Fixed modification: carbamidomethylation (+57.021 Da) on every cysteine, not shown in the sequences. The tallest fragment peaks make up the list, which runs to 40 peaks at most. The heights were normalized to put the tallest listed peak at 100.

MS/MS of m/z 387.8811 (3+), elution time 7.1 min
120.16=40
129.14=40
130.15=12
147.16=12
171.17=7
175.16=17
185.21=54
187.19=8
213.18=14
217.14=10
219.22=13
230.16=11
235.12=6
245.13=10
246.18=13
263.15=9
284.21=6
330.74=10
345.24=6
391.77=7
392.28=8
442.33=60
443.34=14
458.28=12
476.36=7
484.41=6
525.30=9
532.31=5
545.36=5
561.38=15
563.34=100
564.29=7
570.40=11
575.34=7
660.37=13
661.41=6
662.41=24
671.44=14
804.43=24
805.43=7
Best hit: VFDETKPVAR
Certainty: 0.99
Modifications: none
Formula: C52H84N14O16
Theoretical neutral mass: 1160.6190 Da
Matched intensity: 31%
Bond coverage: 7 of 9
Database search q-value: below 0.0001
Protein: Mg2 transporter protein CorA family protein (Nmar_0303, A9A415)
Location: 177-186
Species: Nitrosopumilus maritimus
Order not fixed by the main ion series: V1-F2, D3-E4
Explained peaks: 175.16 y1, 246.18 y2, 345.24 y3, 442.33 y4, 570.40 y5, 671.44 y6, 458.28 y8^2, 391.77 y7-H2O^2, 219.22 a2, 120.16 Imm-F, 443.34 y4 13C

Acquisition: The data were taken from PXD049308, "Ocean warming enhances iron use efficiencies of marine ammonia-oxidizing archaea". Taxon: Nitrosopumilus maritimus SCM1. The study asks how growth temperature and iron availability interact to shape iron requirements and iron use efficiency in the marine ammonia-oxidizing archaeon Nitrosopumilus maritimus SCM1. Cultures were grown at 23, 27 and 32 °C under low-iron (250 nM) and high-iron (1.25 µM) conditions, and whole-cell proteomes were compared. Conditions of this sample: strain: SCM1; material: whole cells; medium: trace metal clean medium with 1 mM ammonia. For digestion, trypsin was used. MS/MS acquired on Orbitrap Fusion. Fragments were measured at unit resolution, so match them within 0.5 m/z.